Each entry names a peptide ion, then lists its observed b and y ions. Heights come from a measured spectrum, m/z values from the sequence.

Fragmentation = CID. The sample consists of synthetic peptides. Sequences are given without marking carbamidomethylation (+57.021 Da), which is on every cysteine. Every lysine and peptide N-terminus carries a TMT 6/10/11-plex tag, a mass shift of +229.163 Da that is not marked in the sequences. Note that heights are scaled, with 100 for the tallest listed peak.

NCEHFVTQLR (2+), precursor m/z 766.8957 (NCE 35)
288.203; 4% = y2+
344.213; 23% = b1+
382.227; 5% = y6++
416.262; 5% = y3+
450.756; 2% = y7++
459.210; 39% = b5++
504.244; 19% = b2+
508.745; 26% = b6++
515.277; 3% = y8++
517.309; 33% = y4+
559.269; 20% = b7++
595.293; 6% = y9++
616.378; 35% = y5+
623.298; 39% = b8++
633.286; 89% = b3+
679.840; 20% = b9++
770.345; 17% = b4+
900.505; 100% = y7+
917.414; 53% = b5+
1016.482; 53% = b6+
1029.548; 24% = y8+
1117.530; 7% = b7+
1189.578; 29% = y9+
1245.588; 15% = b8+
1358.672; 30% = b9+

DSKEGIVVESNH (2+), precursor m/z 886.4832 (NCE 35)
270.120; 1% = y2+
345.197; 22% = b1+
357.152; 4% = y3+
399.211; 1% = y7++
427.722; 1% = y8++
432.229; 6% = b2+
486.194; 12% = y4+
544.821; 15% = b6++
585.263; 15% = y5+
594.355; 22% = b7++
643.890; 19% = b8++
684.331; 15% = y6+
708.411; 49% = b9++
714.388; 25% = y11++
751.927; 27% = b10++
789.487; 16% = b3+
797.415; 12% = y7+
808.948; 100% = b11++
854.437; 63% = y8+
918.530; 19% = b4+
975.551; 4% = b5+
983.479; 6% = y9+
1088.635; 25% = b6+
1187.704; 37% = b7+
1286.772; 21% = b8+
1340.737; 3% = y10+
1415.815; 22% = b9+
1427.769; 21% = y11+
1502.847; 6% = b10+
1616.890; 24% = b11+

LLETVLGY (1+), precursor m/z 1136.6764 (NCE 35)
343.254; 11% = b1+
456.338; 22% = b2+
585.381; 49% = b3+
686.429; 68% = b4+
785.497; 100% = b5+
898.581; 78% = b6+
955.603; 30% = b7+

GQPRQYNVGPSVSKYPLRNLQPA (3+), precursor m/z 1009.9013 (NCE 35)
480.267; 100% = b6++
537.288; 10% = b7++
615.333; 10% = b9++
698.394; 10% = y6+
707.375; 20% = b11++
758.446; 10% = y11++
900.022; 40% = y14++
908.531; 50% = y8+
928.533; 20% = y15++
959.526; 10% = b6+
978.067; 30% = y16++
979.055; 40% = b14++
1060.586; 40% = b15++
1071.595; 30% = y9+
1073.569; 20% = b7+
1172.637; 20% = b8+
1229.659; 20% = b9+
1300.727; 10% = b19++
1307.227; 20% = y21++
1357.269; 10% = b20++
1413.744; 10% = b11+
1421.298; 100% = b21++
1428.852; 10% = y10+
1515.885; 20% = y11+

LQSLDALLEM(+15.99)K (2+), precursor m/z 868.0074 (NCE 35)
523.311; 14% = y2+
671.429; 14% = b4+
765.438; 14% = y4+
786.456; 100% = b5+
949.559; 57% = y6+
970.577; 14% = b7+
1083.661; 14% = b8+
1212.704; 29% = b9+